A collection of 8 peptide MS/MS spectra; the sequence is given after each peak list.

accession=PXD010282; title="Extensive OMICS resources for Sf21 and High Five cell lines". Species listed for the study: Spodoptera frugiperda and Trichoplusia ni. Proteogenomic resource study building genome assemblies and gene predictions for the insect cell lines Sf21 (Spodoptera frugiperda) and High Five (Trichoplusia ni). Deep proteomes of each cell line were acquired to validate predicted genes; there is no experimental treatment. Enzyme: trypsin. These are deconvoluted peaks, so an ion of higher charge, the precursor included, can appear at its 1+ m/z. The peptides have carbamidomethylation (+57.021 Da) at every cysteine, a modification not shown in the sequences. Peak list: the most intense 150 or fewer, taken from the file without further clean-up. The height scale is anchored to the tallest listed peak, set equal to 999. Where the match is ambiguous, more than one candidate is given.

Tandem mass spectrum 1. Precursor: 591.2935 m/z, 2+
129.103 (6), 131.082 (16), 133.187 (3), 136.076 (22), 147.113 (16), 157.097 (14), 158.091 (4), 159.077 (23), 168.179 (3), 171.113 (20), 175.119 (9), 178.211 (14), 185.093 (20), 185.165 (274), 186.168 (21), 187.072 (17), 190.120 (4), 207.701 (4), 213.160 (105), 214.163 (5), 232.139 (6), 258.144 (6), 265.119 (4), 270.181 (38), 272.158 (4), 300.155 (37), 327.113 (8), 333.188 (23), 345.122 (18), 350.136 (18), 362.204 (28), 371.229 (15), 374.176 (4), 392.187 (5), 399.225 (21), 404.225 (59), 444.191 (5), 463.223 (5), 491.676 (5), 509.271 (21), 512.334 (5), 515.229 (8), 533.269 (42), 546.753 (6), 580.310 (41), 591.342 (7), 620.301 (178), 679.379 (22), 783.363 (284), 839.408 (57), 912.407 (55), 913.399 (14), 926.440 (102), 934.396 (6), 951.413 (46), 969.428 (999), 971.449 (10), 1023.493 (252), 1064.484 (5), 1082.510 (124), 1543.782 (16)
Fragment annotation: y1 at 175.119, y2 at 232.139, y3 at 333.188, y4 at 404.225, y5 at 533.269, y6 at 620.301, y7 at 783.363, y7 2+ at 392.187, y8 at 912.407, y9 at 969.428, y10 at 1082.510, b2 at 213.160, b3 at 270.181, b4 at 399.225, y1-NH3 at 158.091, y9-H2O at 951.413, a2 at 185.165, a4 at 371.229, int. TG-CO at 131.082, int. TG at 159.077, int. LG at 171.113, int. GE at 187.072, int. LGE at 300.155, int. GEY at 350.136, Y immonium at 136.076, a2 13C at 186.168, b2 13C at 214.163
Proposed sequence: VLGEYSEATGR - 99%
Chemical formula: C50H80N14O19
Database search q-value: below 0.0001
Observed mass: 1180.572 Da

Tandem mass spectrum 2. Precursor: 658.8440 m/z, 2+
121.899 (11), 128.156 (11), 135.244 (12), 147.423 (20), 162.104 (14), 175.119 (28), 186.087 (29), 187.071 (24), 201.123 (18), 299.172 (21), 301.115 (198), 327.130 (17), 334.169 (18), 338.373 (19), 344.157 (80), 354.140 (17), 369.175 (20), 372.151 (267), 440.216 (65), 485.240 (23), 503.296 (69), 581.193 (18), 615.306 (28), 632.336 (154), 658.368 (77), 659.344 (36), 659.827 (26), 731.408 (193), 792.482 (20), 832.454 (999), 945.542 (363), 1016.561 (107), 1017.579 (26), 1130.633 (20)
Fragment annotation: y1 at 175.119, y4 at 503.296, y5 at 632.336, y6 at 731.408, y7 at 832.454, y8 at 945.542, y9 at 1016.561, y10 at 1130.633, b2 at 187.071, b3 at 301.115, b4 at 372.151, b5 at 485.240, y5-NH3 at 615.306, b4-H2O at 354.140, a4 at 344.157, int. NA at 186.087, int. TV at 201.123, int. NAI at 299.172
Proposed sequence: ADNAITVEVTQR - 99%
Chemical formula: C54H93N17O21
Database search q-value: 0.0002
Observed mass: 1315.673 Da

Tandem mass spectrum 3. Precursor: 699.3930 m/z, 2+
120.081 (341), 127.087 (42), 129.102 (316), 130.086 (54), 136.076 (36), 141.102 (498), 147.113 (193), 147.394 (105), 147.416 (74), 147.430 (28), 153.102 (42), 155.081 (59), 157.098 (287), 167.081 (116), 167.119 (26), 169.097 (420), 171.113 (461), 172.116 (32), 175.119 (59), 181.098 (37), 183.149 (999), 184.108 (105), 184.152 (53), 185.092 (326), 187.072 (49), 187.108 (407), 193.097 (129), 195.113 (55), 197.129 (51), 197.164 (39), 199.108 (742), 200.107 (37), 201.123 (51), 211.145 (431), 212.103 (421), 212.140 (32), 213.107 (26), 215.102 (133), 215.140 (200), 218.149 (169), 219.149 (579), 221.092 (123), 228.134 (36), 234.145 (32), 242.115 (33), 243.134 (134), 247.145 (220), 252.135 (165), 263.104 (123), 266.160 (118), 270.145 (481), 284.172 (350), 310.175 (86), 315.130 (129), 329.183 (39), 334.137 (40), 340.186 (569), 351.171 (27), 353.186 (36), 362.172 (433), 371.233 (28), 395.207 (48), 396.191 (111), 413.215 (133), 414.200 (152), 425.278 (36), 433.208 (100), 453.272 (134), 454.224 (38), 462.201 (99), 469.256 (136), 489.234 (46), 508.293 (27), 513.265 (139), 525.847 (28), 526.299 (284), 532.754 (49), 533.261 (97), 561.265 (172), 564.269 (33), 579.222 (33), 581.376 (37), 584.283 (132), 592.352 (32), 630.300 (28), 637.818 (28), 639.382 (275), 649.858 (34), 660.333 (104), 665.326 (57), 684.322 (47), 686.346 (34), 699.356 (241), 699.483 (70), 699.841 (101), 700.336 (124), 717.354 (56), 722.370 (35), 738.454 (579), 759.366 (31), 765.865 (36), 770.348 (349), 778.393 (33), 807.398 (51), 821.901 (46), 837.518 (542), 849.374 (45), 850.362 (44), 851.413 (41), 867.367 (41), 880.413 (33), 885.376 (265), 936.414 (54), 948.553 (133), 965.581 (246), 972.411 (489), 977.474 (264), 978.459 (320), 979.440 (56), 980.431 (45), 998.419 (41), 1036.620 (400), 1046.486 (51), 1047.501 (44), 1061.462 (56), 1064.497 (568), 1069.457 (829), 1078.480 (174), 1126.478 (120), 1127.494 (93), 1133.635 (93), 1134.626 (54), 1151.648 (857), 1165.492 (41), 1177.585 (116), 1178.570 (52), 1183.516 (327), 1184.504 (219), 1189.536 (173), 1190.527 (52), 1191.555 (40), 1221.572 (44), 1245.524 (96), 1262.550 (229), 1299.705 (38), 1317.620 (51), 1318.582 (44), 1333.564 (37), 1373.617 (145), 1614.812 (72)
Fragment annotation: y1 at 147.113, y2 at 284.172, y3 at 413.215, y4 at 526.299, y5 at 639.382, y6 at 738.454, y7 at 837.518, y8 at 965.581, y9 at 1036.620, y10 at 1151.648, y11 2+ at 649.858, b2 at 247.145, b3 at 362.172, b4 at 433.208, b5 at 561.265, b6 at 660.333, y1-H2O at 129.102, y1-NH3 at 130.086, y2-H2O at 266.160, y3-H2O at 395.207, y3-NH3 at 396.191, y4-H2O at 508.293, y8-NH3 at 948.553, y10-H2O at 1133.635, a2 at 219.149, int. DAQ at 315.130, int. DAQV at 414.200, int. FDAQ at 462.201, F immonium at 120.081
Proposed sequence: VFDAQVVILEHK - 99%
Chemical formula: C65H104N16O18
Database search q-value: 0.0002
Observed mass: 1396.771 Da

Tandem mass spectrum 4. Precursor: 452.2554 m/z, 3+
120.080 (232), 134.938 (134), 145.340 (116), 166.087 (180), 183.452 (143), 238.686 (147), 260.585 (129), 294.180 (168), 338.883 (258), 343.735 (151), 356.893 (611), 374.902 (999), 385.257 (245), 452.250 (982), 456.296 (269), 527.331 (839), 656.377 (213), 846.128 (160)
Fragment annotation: y3 at 385.257, y4 at 456.296, y5 at 527.331, y6 at 656.377
Proposed sequence: MQALALAEAALPR - 90%
Chemical formula: C59H103N17O17S
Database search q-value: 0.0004
Observed mass: 1353.744 Da

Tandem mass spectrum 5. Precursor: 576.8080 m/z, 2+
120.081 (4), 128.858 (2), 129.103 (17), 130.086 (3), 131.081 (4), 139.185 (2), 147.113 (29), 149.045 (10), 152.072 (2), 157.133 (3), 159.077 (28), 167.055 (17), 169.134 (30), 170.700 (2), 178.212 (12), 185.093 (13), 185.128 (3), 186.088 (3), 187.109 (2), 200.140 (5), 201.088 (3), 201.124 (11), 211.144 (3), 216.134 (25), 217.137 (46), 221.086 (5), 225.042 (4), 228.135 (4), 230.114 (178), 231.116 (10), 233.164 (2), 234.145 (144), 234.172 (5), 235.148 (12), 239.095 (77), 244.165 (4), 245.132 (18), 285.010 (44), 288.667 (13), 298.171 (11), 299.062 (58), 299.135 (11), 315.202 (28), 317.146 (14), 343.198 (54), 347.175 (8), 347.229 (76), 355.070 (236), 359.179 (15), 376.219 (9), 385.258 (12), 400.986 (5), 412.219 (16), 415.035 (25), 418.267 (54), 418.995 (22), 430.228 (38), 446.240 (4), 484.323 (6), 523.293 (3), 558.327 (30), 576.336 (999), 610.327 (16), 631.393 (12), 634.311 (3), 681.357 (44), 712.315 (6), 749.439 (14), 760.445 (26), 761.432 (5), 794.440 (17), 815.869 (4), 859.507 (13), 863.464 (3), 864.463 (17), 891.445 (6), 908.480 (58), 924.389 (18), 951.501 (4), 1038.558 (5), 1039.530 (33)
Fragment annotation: y1 at 147.113, y3 at 376.219, y4 at 523.293, y5 at 610.327, y6 at 681.357, y7 at 794.440, y8 at 908.480, y9 at 1039.530, b2 at 245.132, b3 at 359.179, y1-H2O at 129.103, y1-NH3 at 130.086, y8-NH3 at 891.445, y8-NH3 2+ at 446.240, a2 at 217.137, F immonium at 120.081
Proposed sequence: IMNLASFTQK - 99%
Chemical formula: C51H85N13O15S
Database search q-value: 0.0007
Observed mass: 1151.601 Da

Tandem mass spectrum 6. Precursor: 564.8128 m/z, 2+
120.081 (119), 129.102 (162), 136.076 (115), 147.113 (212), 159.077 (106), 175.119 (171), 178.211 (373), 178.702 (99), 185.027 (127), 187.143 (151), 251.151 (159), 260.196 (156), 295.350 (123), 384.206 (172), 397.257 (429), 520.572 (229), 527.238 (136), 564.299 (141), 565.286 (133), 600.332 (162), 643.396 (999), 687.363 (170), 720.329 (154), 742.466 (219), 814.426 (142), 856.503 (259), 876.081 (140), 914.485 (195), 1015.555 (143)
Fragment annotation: y1 at 147.113, y2 at 260.196, y3 at 397.257, y5 at 643.396, y6 at 742.466, y7 at 856.503, b2 at 159.077, y1-H2O at 129.102, int. HI at 251.151, int. FVH at 384.206, F immonium at 120.081
Proposed sequence: TGNNVFVHIK - 99%
Chemical formula: C51H81N15O14
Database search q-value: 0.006
Observed mass: 1127.611 Da

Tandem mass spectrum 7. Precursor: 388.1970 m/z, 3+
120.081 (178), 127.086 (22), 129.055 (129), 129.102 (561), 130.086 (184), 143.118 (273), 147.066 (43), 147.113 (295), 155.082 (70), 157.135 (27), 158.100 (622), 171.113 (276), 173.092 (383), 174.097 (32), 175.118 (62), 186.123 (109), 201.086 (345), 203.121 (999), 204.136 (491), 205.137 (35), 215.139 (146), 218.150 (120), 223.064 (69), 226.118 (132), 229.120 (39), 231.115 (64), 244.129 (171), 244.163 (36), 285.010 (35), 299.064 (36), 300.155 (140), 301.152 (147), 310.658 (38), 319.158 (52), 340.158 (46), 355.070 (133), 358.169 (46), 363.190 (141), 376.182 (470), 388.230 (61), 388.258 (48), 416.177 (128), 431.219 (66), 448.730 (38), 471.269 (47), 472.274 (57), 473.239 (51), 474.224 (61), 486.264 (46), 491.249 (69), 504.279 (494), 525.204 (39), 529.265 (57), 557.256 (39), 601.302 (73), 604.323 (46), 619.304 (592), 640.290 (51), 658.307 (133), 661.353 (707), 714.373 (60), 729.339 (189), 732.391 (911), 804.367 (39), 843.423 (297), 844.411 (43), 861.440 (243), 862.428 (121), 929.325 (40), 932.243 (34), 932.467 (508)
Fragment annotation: y1 at 147.113, y2 at 204.136, y3 at 319.158, y4 at 376.182, y5 at 504.279, y6 at 619.304, y7 at 732.391, y8 at 861.440, y8 2+ at 431.219, y9 at 932.467, b2 at 231.115, b8 at 844.411, y1-H2O at 129.102, y1-NH3 at 130.086, y2-H2O at 186.123, y3-H2O at 301.152, y4-H2O at 358.169, y5-H2O at 486.264, y5-NH3 2+ at 244.129, y6-H2O at 601.302, y7-H2O at 714.373, y8-H2O at 843.423, a2 at 203.121, int. VA-CO at 143.118, int. VA at 171.113, int. AE-CO at 173.092, int. AE at 201.086, int. ID at 229.120, int. VAE at 300.155, int. DKGD at 416.177, int. AE-CO 13C at 174.097, y2 13C at 205.137
Proposed sequence: MVAEIDKGDGK - 99%
Chemical formula: C48H83N13O18S
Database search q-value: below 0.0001
Observed mass: 1161.569 Da

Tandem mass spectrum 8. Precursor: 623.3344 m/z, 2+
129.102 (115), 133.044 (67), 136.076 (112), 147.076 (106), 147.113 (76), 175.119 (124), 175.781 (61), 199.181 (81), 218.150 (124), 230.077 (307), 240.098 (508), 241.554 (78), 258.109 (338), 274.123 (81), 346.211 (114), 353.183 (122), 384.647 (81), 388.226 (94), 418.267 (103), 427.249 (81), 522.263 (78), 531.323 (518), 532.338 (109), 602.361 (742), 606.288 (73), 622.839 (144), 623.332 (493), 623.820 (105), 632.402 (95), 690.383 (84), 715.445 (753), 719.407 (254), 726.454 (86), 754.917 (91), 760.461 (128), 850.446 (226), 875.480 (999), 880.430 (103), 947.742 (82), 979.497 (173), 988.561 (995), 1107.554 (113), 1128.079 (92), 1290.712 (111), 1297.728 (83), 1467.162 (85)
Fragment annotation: y1 at 175.119, y5 at 531.323, y6 at 602.361, y7 at 715.445, y8 at 875.480, y9 at 988.561, b2 at 258.109, b2-H2O at 240.098, b3-H2O at 353.183, prec 2+ at 623.332, int. LC at 274.123, C(cam) immonium at 133.044
Proposed sequence: EQLCLASAVVR - 99%
Chemical formula: C52H92N16O17S
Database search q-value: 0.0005
Observed mass: 1244.654 Da